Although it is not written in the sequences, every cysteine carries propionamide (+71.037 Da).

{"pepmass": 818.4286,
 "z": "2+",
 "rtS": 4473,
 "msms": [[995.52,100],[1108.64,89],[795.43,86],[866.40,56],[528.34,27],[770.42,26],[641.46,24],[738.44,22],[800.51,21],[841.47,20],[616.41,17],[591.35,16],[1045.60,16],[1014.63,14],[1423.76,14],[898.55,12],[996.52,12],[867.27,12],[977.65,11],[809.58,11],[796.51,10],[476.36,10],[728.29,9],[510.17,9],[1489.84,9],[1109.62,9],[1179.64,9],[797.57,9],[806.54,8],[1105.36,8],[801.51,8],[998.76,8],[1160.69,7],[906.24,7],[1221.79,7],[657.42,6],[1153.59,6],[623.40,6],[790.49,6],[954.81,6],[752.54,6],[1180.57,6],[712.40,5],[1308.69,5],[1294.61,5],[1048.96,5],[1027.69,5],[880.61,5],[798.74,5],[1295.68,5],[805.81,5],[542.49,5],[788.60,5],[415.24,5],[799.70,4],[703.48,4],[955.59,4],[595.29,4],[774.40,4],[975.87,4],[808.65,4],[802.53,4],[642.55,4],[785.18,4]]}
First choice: VLDSLIEAGFDSLEK (99%)
Mods: none
Molecular formula: C73H118N16O26
Precursor error: +1.4 ppm
Matched intensity: 73%
Explained peaks: 415.24 b4, 476.36 y4, 528.34 b5, 591.35 y5, 623.40 b6-H2O, 641.46 b6, 642.55 b6 isotope, 712.40 y13^2+, 738.44 y6, 752.54 b7-H2O, 770.42 b7, 795.43 y7, 796.51 y7 isotope, 809.58 prec-H2O^2+, 841.47 b8, 866.40 y8, 867.27 y8 isotope, 880.61 b9-H2O, 898.55 b9, 995.52 y9, 996.52 y9 isotope, 1027.69 b10-H2O, 1045.60 b10, 1108.64 y10, 1109.62 y10 isotope, 1160.69 b11, 1221.79 y11, 1308.69 y12, 1423.76 y13, 1489.84 b14

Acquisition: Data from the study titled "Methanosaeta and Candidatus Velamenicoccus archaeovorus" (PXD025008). Cleavage enzyme: trypsin. Instrument used: LTQ Orbitrap Velos. Fragmentation used: CID. Fragment m/z values are accurate only to about 0.5.